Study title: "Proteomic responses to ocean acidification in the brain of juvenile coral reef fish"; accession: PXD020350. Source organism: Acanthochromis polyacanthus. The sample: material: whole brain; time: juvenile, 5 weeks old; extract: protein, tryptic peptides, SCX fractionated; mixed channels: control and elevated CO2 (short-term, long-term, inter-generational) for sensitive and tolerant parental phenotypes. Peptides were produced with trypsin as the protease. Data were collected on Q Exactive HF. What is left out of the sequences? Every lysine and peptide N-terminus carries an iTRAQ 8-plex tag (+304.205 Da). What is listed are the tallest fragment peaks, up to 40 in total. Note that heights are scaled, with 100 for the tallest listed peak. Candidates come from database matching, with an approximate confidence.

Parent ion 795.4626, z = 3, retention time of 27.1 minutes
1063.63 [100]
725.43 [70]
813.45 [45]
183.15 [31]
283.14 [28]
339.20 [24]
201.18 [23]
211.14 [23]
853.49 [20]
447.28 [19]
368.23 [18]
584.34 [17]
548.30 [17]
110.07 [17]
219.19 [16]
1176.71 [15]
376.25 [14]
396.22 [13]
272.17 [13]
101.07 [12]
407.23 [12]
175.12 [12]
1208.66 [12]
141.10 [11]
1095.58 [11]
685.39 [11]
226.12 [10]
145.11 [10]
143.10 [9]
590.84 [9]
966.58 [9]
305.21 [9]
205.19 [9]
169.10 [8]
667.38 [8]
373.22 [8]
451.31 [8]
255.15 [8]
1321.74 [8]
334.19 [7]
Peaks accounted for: 101.07 imm. Q; 110.07 imm. H; 141.10 internal PA-CO; 169.10 internal PA; 175.12 y1; 183.15 internal LP-CO; 211.14 internal LP; 226.12 internal QP; 255.15 y2-NH3; 272.17 y2; 283.14 internal PAGG; 305.21 cleaved tag; 334.19 b4-H2O^2+; 339.20 internal PIQ; 373.22 y3; 376.25 b1; 396.22 internal PAGGI; 407.23 b5^2+; 447.28 b2; 548.30 b9^2+; 584.34 b3; 667.38 b4-H2O; 685.39 b4; 725.43 y7; 813.45 b5; 853.49 y8; 966.58 y9; 1063.63 y10; 1095.58 b9; 1176.71 y11; 1208.66 b10; 1321.74 b11
Call: AAHTQPAGGILPIQPAALTPR
Confidence in the match: 99%
PTMs: only the fixed ones
Theoretical neutral mass: 2383.3643 Da
Mass error: +0.7 ppm
Bond coverage: 14 of 20
From protein: non-specific serine/threonine protein kinase (A0A3Q1H2W1)
Protein's organism: Acanthochromis polyacanthus
Measured neutral mass: 2383.366 Da
Residues whose order the peaks leave open: P6-G9, P15-L18